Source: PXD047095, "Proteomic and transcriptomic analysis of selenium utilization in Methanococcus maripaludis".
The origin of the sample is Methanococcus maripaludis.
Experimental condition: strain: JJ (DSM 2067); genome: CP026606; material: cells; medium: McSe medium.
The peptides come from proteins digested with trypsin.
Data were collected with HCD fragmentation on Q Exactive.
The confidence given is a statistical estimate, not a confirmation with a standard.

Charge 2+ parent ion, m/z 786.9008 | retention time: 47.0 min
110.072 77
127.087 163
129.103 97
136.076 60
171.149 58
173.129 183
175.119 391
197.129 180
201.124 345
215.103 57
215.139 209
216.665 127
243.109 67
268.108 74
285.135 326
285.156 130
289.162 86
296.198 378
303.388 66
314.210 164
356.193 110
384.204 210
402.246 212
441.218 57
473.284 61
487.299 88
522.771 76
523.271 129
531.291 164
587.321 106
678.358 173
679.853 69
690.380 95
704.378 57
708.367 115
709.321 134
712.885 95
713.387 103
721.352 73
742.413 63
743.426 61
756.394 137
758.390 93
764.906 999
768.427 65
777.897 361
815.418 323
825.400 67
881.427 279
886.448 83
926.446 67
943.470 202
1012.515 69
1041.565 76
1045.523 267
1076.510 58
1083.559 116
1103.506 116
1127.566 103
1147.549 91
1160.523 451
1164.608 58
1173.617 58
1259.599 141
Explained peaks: y1 (175.119) | y2 (289.162) | y3 (402.246) | y4 (473.284) | y5 (587.321) | y7 (758.390) | y9 (886.448) | y10 (943.470) | y11 (1103.506) | y12 (1160.523) | y13 (1259.599) | b2 (215.139) | b3 (314.210) | b9 (815.418) | y10-NH3 (926.446) | y15-H2O^2 (721.352) | b2-H2O (197.129) | b3-H2O (296.198) | p-H2O^2 (777.897) | AGN internal (243.109)
Assignment: ITVVGC[Carbamidomethyl]GGAGNNAINR
Conf.: 99%
Chemical formula: C63H109N23O22S | Mass error: +2.0 ppm | Bonds covered: 12 of 15 | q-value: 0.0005 | Stretches of unproven order: I1-T2, G8-A9, G10-N11